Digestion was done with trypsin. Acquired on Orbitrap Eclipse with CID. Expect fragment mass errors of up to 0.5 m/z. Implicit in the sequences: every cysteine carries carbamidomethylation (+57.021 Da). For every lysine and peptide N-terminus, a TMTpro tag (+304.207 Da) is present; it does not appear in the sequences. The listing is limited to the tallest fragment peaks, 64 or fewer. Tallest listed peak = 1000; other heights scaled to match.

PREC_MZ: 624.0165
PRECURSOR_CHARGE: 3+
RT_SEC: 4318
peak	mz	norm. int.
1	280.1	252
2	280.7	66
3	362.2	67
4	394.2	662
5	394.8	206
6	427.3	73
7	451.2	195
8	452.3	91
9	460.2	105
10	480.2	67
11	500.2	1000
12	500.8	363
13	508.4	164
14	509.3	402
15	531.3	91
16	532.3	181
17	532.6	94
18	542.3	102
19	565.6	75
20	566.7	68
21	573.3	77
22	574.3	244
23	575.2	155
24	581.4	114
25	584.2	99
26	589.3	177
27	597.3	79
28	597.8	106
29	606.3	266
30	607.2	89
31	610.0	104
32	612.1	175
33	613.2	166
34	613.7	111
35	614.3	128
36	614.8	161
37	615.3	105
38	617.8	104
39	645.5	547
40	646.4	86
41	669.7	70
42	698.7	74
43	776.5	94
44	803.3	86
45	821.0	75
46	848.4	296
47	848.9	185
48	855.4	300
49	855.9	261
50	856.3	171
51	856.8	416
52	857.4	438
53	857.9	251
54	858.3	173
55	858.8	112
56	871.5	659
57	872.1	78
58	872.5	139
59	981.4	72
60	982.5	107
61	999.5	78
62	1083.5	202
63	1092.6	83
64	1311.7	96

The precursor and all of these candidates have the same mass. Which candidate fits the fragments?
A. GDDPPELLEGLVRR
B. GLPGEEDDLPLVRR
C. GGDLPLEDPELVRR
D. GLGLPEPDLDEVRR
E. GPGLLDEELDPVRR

D.

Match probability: 99%
Assignments: 280.1 = y4(2+), 362.2 = b1, 394.2 = y6(2+), 500.2 = y8(2+), 532.3 = b3, 542.3 = b8(2+) or y4-NH3, 613.7 = y10(2+), 645.5 = b4, 646.4 = b4 iso1, 669.7 = y11(2+), 698.7 = y12(2+), 848.4 = b13(2+), 871.5 = b6, 981.4 = y8-H2O, 982.5 = y8-NH3, 999.5 = y8, 1083.5 = b8, 1311.7 = b10